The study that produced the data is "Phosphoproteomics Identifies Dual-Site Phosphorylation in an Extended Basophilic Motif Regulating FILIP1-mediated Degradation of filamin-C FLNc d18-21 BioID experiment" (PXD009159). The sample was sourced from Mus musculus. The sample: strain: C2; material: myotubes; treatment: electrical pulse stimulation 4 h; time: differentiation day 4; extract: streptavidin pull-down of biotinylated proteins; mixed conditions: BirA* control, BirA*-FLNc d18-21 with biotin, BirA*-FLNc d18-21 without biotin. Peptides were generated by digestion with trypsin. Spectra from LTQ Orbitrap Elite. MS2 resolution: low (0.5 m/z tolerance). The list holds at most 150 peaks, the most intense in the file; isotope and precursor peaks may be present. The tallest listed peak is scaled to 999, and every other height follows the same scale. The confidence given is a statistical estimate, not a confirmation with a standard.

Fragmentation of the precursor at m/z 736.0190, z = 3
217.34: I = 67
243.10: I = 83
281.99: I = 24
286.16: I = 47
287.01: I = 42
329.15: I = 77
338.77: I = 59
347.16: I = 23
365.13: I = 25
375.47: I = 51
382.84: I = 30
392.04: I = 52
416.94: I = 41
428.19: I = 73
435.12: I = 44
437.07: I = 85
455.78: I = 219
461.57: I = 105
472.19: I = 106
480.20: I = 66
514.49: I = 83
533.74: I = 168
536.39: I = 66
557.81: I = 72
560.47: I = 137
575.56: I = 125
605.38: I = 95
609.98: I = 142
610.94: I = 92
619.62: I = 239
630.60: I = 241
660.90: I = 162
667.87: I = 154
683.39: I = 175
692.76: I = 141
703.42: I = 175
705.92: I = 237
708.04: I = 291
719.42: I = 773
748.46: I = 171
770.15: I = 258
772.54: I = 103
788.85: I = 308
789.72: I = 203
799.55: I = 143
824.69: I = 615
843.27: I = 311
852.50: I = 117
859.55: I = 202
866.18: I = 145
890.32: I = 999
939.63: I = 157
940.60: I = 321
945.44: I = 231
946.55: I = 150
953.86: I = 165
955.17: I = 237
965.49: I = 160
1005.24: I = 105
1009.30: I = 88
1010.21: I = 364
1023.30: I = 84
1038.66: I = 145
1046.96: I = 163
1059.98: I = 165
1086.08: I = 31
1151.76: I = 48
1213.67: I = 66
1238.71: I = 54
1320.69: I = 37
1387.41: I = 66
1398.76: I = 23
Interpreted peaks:
* 667.87 = y12 2+
* 788.85 = y14 2+ +LE
* 824.69 = y15 2+ +A
* 890.32 = y16 2+ +M
* 953.86 = y17 2+ +Q
* 1010.21 = y18 2+ +I
* 428.19 = b4
Possible peptides:
#1 ADIQMALEEAEAALEHEEAK(+8) [probable]
PTMs: a heavy SILAC label on K20; Formula: C86[13C]6H148N22[15N]2O36S; Mass error: +0.0 ppm; Backbone bonds with an ion: 6 of 19; From protein: Myosin-3 (Myh3, P13541); Position in protein: 1539-1558; Species: Mus musculus; Order not shown by the fragments: A1-D2, L7-E8, E9-K20